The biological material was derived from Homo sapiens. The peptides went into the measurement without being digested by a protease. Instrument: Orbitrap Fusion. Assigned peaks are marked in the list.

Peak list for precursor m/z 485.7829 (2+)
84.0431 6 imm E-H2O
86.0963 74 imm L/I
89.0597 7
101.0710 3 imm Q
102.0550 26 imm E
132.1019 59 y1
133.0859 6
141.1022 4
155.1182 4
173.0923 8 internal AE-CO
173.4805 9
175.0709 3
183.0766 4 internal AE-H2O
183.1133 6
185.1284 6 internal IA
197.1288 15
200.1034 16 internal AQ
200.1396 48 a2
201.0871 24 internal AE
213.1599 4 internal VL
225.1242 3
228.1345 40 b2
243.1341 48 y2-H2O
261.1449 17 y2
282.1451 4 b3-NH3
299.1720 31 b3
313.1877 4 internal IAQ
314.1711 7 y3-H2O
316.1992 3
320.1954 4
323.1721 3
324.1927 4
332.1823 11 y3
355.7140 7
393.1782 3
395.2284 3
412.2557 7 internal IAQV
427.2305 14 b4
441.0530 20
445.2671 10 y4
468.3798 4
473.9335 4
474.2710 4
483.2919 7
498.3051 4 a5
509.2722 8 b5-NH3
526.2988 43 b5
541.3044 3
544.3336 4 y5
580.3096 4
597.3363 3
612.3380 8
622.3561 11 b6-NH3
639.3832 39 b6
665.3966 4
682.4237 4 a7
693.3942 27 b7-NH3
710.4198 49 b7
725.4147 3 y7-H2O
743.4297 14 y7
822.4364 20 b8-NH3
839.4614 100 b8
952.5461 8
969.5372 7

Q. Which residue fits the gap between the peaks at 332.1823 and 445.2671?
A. The separation is 113.0848, consistent with leucine or isoleucine (L/I) at residue mass 113.0841.

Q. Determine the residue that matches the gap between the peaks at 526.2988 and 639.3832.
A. They sit 113.0844 apart, and that matches leucine or isoleucine (L/I) (residue mass 113.0841).

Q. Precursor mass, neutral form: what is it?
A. The neutral mass is 969.551 Da, from (m/z − 1.00728) × 2.

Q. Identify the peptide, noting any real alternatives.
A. NIAQVLAEL
Conf.: firm, 99%
Lower-ranked matches: -

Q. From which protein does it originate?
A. AP-1 complex subunit beta-1 (AP1B1, Q10567), residues 350 to 358; number of other genes with the same peptide: 1.

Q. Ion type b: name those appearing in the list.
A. b2, b3, b4, b5, b6, b7 and b8.